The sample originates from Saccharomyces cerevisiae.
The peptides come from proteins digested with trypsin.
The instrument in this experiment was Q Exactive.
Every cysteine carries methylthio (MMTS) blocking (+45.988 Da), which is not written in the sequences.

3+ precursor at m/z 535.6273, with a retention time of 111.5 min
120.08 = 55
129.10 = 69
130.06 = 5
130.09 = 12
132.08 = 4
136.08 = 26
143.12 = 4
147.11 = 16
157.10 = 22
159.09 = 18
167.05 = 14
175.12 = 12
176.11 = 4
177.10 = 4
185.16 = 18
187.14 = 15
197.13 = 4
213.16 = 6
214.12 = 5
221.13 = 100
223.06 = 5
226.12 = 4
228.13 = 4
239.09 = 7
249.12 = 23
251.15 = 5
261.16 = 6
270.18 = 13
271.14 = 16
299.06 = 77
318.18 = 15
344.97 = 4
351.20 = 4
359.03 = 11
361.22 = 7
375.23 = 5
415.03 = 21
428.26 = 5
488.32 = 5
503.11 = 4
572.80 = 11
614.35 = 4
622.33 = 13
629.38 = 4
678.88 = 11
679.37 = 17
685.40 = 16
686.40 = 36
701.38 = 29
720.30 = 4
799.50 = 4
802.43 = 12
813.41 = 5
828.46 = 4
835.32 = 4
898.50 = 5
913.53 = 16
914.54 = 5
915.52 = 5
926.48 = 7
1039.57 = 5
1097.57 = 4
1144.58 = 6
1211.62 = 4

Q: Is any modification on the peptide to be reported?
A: No reportable modification.

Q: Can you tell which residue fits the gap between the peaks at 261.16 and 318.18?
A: Gap 57.02: glycine (G), residue mass 57.02.

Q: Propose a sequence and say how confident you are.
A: TFLVDDDRVLIGNK
Assignment confidence: 99%

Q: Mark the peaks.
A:
120.08 Imm-F
129.10 y1-H2O
130.09 y1-NH3
147.11 y1
221.13 a2
249.12 b2
261.16 y2
318.18 y3
572.80 y10²⁺
622.33 y11²⁺
678.88 y12²⁺
679.37 y12²⁺ isotope
914.54 y8